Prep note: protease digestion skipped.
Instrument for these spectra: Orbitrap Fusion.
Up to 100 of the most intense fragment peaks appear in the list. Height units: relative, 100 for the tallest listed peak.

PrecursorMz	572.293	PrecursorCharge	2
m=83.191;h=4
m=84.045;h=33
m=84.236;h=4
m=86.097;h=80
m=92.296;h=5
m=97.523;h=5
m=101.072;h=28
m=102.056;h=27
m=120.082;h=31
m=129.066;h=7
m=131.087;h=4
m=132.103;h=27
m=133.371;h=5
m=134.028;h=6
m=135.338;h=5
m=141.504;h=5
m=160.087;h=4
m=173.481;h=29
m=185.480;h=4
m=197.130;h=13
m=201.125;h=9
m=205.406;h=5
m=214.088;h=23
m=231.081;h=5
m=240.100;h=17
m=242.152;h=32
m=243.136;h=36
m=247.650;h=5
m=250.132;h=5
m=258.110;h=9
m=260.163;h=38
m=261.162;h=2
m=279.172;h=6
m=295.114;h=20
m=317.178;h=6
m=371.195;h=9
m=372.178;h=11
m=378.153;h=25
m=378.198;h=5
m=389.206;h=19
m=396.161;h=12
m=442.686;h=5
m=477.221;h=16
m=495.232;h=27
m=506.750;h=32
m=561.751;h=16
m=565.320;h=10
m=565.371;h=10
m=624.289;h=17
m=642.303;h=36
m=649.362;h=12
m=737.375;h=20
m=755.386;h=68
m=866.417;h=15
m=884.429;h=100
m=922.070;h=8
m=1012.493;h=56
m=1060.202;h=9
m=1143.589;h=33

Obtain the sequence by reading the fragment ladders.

Taking the precursor at m/z 572.293 with its charge of 2+, we get a neutral mass of 1142.571 Da.

y-ion series, C-terminus onward, starting at 19.018 (water plus a proton):
y1 132.103: +113.085 = L/I
y2 260.163: +128.060 = Q
y3 389.206: +129.043 = E
y5 649.362: +260.156 = a gap that fits F + L/I (order open)
Taking the last y ion from MH+ leaves 494.22 = a stretch of undetermined residues

b series, reading in from the N-terminus, initial value a proton (1.007):
b2 295.114: +294.107 = a gap that fits F + M(+15.99), or M + Y (order open)
b3 396.161: +101.047 = T
b4 495.232: +99.071 = V
b5 642.303: +147.071 = F
b6 755.386: +113.083 = L/I
b7 884.429: +129.043 = E
b8 1012.493: +128.064 = Q
From the final b ion to the whole peptide (MH+ minus water): 113.08 = L/I

Putting the steps together: [gap 294.107]TVFLEQL. This is not a full sequence. Any L could be I.

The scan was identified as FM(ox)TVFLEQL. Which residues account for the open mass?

The gap of 294.107 is FM(ox), calculated 294.104.
Calculated mass 1142.568 Da; observed 1142.571 Da.

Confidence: very high, 99%
Fragment ions: E-H2O immonium 84.045; L/I immonium 86.097; Q immonium 101.072; E immonium 102.056; F immonium 120.082; y1 132.103; int(TV) 201.125; int(EQ-H2O) 240.100; y2-H2O 242.152; y2-NH3 243.136; int(EQ) 258.110; y2 260.163; int(FL) 261.162; b2 295.114; y3-H2O 371.195; y3-NH3 372.178; b3-H2O 378.153; y3 389.206; b3 396.161; b4-H2O 477.221; b4 495.232; b5-H2O 624.289; b5 642.303; y5 649.362; b6-H2O 737.375; b6 755.386; b7-H2O 866.417; b7 884.429; b8 1012.493; prec 1143.589